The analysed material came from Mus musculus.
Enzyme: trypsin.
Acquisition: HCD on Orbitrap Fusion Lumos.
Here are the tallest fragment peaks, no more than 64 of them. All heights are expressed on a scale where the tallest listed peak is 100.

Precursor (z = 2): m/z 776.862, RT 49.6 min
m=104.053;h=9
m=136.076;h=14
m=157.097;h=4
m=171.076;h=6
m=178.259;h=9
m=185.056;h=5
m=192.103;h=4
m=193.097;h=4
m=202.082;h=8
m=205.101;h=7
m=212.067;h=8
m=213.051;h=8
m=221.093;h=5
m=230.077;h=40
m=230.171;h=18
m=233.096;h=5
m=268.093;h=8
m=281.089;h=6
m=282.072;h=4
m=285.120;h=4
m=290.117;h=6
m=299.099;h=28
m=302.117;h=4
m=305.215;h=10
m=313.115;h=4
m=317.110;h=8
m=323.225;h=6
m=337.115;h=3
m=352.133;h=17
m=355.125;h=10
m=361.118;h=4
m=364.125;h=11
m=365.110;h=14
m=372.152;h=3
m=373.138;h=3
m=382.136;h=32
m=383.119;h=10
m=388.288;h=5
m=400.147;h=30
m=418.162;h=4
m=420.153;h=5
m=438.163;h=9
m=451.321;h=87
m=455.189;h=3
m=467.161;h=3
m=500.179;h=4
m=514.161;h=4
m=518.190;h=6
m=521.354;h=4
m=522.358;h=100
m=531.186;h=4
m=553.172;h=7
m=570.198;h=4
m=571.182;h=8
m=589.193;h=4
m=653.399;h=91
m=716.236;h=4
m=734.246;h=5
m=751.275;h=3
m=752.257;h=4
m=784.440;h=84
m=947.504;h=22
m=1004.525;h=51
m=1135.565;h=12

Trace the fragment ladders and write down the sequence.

The precursor is at m/z 776.862, its charge is 2+, and its neutral mass is 1551.709 Da.

y series (read from the C-terminus; start 19.018, water plus a proton):
y1 451.321: +432.303 = K(+304.21)
y2 522.358: +71.037 = A
y3 653.399: +131.041 = M
y4 784.440: +131.041 = M
y5 947.504: +163.064 = Y
y6 1004.525: +57.021 = G
y7 1135.565: +131.040 = M
Going from the last y ion to the whole peptide (MH+): 417.15 = a gap (residues unknown)

From the N-terminus, the b series, with one proton (1.007) as its origin:
b2 230.077: +229.070 = a gap (could be D + N, in either order)
b3 317.110: +87.033 = S
b4 418.162: +101.052 = T

The steps fix (229.070 Da)STMGYMMAK[+304.2071], where a mass stands for residues that they leave open.

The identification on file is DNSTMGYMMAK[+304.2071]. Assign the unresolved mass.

229.070 Da is DN, whose residues add up to 229.070.
The peptide's calculated mass is 1551.706 Da.

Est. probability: 0.99
Assignments:
- 104.053: imm M
- 136.076: imm Y
- 193.097: GY-CO internal
- 202.082: a2
- 205.101: TM-CO internal
- 212.067: b2-H2O
- 213.051: b2-NH3
- 221.093: GY internal
- 230.077: b2
- 233.096: TM internal
- 290.117: TMG internal
- 299.099: b3-H2O
- 305.215: intact tag
- 317.110: b3
- 352.133: MGY internal
- 400.147: b4-H2O
- 418.162: b4
- 451.321: y1
- 522.358: y2
- 531.186: b5-H2O
- 589.193: b6-NH3
- 653.399: y3
- 751.275: b7-H2O
- 752.257: b7-NH3
- 784.440: y4
- 947.504: y5
- 1004.525: y6
- 1135.565: y7